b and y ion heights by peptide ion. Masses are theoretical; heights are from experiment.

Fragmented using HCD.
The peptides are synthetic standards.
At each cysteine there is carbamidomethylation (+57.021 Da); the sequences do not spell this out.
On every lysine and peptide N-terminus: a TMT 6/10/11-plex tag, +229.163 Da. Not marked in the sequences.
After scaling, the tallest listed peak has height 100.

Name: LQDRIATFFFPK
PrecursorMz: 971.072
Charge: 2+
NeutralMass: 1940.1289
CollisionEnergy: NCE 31
473.328; 100% y2
586.340; 17% b3
620.397; 17% y3
678.406; 67% y9++
1321.747; 17% b9
1468.815; 50% b10
END

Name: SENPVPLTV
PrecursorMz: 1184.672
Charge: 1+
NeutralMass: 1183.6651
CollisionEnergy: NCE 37
219.134; 4% y2
317.202; 15% b1
429.271; 9% y4
446.245; 40% b2
560.288; 100% b3
657.341; 74% b4
756.409; 31% b5
966.546; 2% b7
END

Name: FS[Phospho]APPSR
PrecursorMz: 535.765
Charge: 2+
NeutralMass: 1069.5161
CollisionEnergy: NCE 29
175.119; 37% y1
262.151; 2% y2
359.204; 8% y3
377.239; 17% b1
456.257; 95% y4
527.294; 100% y5
544.237; 27% b2
615.274; 19% b3
694.292; 3% y6
712.327; 3% b4
896.412; 2% b6
END

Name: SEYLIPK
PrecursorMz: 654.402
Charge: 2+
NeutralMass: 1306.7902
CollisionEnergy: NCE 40
317.202; 15% b1
376.276; 25% y1
446.245; 33% b2
473.328; 100% y2
586.413; 7% y3
609.308; 50% b3
699.497; 3% y4
722.392; 66% b4
835.476; 27% b5
862.560; 2% y5
991.603; 1% y6
END

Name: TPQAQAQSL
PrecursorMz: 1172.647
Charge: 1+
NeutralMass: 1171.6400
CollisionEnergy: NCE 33
219.134; 1% y2
331.218; 100% b1
347.193; 3% y3
418.230; 3% y4
428.271; 1% b2
546.288; 5% y5
556.329; 57% b3
617.325; 5% y6
627.366; 59% b4
755.425; 86% b5
826.462; 56% b6
842.437; 59% y8
954.521; 48% b7
1041.553; 20% b8
END

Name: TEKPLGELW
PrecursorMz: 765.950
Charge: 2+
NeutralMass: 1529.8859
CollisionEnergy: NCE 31
205.097; 6% y1
318.181; 5% y2
331.218; 4% b1
457.789; 2% b4++
460.260; 10% b2
514.331; 16% b5++
542.842; 10% b6++
607.363; 100% b7++
663.905; 60% b8++
714.382; 8% y6
817.518; 13% b3
1027.655; 2% b5
1071.640; 7% y7
1084.677; 2% b6
1200.683; 3% y8
1213.719; 7% b7
1326.803; 2% b8
END

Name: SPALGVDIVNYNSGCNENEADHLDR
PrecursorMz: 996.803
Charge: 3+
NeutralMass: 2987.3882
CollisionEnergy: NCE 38
175.119; 20% y1
290.146; 10% y2
317.202; 19% b1
403.230; 10% y3
485.292; 26% b3
540.289; 59% y4
598.376; 35% b4
655.398; 39% b5
726.353; 11% y6
754.466; 14% b6
758.808; 1% y13++
855.396; 5% y7
869.493; 100% b7
969.438; 8% y8
982.577; 23% b8
1081.646; 8% b9
1098.481; 3% y9
1212.524; 4% y10
1358.752; 1% b11
1372.555; 2% y11
1429.576; 5% y12
1516.608; 4% y13
1630.651; 3% y14
END

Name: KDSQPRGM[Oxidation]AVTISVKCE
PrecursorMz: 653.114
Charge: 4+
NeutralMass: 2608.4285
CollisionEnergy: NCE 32
148.060; 12% y1
294.218; 6% b1++
308.091; 56% y2
351.731; 50% b2++
426.228; 6% y5++
459.276; 6% b4++
482.603; 12% b9+++
515.625; 38% b10+++
549.308; 62% b11+++
587.003; 25% b12+++
616.013; 31% b13+++
665.349; 100% y3
702.455; 6% b2
764.417; 31% y4
768.122; 25% b15+++
772.935; 12% b10++
823.458; 31% b11++
851.449; 69% y5
880.000; 6% b12++
923.516; 12% b13++
964.534; 12% y6
1065.581; 12% y7
END

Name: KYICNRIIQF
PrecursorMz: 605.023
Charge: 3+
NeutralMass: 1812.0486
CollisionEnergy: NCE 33
166.086; 79% y1
294.145; 34% y2
294.218; 97% b1++
375.749; 100% b2++
512.307; 68% b4++
520.313; 5% y4
569.328; 39% b5++
587.428; 16% b1
647.379; 45% b6++
676.414; 11% y5
703.921; 26% b7++
760.463; 47% b8++
790.457; 13% y6
824.492; 26% b9++
950.488; 53% y7
1063.572; 24% y8
1226.635; 37% y9
END

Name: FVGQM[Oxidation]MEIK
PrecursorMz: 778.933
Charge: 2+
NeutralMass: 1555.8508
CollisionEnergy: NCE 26
376.276; 90% y1
377.239; 100% b1
476.307; 97% b2
489.360; 52% y2
533.328; 23% b3
590.817; 10% y8++
618.402; 29% y3
661.387; 42% b4
749.443; 19% y4
808.422; 13% b5
896.478; 19% y5
939.463; 6% b6
1024.537; 10% y6
1068.506; 35% b7
1081.558; 58% y7
1180.627; 39% y8
1181.590; 39% b8
END